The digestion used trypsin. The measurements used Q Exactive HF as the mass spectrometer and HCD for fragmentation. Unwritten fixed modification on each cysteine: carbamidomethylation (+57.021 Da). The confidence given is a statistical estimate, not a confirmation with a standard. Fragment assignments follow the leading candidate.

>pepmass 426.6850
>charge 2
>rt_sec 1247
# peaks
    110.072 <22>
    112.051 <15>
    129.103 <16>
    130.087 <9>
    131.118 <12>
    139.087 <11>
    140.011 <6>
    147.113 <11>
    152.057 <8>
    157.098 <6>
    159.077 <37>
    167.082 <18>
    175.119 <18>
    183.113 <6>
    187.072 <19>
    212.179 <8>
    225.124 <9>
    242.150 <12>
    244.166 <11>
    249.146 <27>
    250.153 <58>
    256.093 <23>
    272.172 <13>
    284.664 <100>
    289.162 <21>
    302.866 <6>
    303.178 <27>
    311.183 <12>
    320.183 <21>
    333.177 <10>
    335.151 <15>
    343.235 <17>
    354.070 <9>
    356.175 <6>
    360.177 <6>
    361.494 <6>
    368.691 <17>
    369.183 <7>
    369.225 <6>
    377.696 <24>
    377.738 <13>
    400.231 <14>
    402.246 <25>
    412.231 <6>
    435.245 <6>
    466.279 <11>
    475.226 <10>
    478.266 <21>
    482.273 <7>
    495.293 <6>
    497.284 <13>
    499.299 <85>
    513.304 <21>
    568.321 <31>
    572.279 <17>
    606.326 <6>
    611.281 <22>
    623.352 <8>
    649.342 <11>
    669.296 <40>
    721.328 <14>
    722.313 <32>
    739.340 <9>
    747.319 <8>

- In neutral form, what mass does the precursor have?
  From (m/z − 1.00728) × 2 we get 851.355 Da.

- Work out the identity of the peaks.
  175.119 [y1 +R], 289.162 [y2 +N], 402.246 [y3 +I], 499.299 [y4 +P], 250.153 [y4++], 187.072 [b2 +DA], 354.070 [b3 +S[+79.9663]], 482.273 [y4-NH3], 568.321 [y5-H3PO4], 284.664 [y5-H3PO4++], 320.183 [y6-H3PO4++], 256.093 [b3-H3PO4], 159.077 [a2], 377.696 [p-H3PO4++]

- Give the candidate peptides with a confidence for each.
  1. DAS[+79.9663]PINR (99%)

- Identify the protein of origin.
  Serine/threonine-protein kinase PRP4 homolog (PRP4K, Q13523), residues 429 to 435.

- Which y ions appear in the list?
  y1, y2, y3 and y4.

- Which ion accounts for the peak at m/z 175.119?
  Identity of m/z 175.119: y1 - the last residue (R), charge 1+.